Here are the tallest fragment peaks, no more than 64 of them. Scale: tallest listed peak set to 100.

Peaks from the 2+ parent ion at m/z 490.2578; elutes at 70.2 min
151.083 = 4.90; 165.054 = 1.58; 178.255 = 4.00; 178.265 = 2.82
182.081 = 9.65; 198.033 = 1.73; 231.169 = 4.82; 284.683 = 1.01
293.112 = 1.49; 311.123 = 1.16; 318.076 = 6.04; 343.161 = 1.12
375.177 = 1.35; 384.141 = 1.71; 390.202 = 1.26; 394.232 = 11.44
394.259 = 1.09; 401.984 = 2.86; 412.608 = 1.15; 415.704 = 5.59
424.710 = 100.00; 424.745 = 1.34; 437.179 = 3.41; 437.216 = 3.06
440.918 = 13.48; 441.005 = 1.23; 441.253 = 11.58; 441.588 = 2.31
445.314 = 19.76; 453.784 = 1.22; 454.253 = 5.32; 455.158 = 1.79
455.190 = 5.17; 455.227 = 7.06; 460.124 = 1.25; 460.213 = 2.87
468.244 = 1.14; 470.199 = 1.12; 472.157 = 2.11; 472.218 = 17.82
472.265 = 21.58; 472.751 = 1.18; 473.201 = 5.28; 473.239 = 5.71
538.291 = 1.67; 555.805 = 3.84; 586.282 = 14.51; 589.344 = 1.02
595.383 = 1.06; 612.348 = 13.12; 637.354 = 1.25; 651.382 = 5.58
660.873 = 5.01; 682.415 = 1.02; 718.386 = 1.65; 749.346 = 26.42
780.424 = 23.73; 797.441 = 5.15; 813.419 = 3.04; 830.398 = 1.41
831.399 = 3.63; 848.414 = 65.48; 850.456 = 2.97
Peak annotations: y2 = 231.169, b3 = 343.161, y3 = 394.232, y5 = 538.291, b6 = 586.282, y6 = 637.354, b7 = 749.346, b8-H2O = 830.398, b8 = 848.414
Candidates, best first:
  QVDVGSYVL [99%]
Monoisotopic mass: 978.5022 Da
Mass error: -1.2 ppm
Matched intensity: 26%
Protein: Phosphatidylinositol 4-phosphate 3-kinase C2 domain-containing subunit alpha (PIK3C2A, O00443)
Residues: 464-472
Protein's organism: Homo sapiens
Precursor neutral mass: 978.501 Da
Likely interfering peptide: LPIASISDY [z=2] - y1 = 182.081, y3 = 384.141, b6 = 595.383, b7 = 682.415, b8 = 797.441

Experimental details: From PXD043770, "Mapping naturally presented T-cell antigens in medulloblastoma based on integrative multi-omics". Species sampled: Homo sapiens. Protease digestion: not performed. For these measurements the instrument was Orbitrap Fusion Lumos and fragmentation was done by CID.